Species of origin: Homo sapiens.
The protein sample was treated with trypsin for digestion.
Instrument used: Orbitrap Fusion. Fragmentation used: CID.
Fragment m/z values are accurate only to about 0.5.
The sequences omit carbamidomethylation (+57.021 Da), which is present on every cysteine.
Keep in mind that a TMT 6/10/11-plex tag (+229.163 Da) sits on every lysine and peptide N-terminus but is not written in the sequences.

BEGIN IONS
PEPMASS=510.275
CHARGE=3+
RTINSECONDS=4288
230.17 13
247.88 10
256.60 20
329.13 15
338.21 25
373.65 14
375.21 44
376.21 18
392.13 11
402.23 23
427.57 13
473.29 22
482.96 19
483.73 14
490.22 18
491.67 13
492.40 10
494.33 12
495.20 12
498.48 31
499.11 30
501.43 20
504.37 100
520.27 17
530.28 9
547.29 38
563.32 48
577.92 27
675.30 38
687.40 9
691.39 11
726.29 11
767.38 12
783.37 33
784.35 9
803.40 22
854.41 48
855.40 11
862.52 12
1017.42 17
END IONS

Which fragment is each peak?
504.37,prec-H2O^3
854.41,b6
563.32,b3
375.21,y3
675.30,y5
783.37,b5
577.92,b8^2
338.21,y5^2
402.23,y7^2
803.40,y7
256.60,y4^2
1017.42,b7
329.13,b1 or y5-H2O^2
373.65,y6^2
427.57,b6^2
494.33,y4-H2O
726.29,b4
392.13,b5^2
855.40,b6 13C
784.35,b5 13C

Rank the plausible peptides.
VSFYGAYHSLR (prob. 0.99)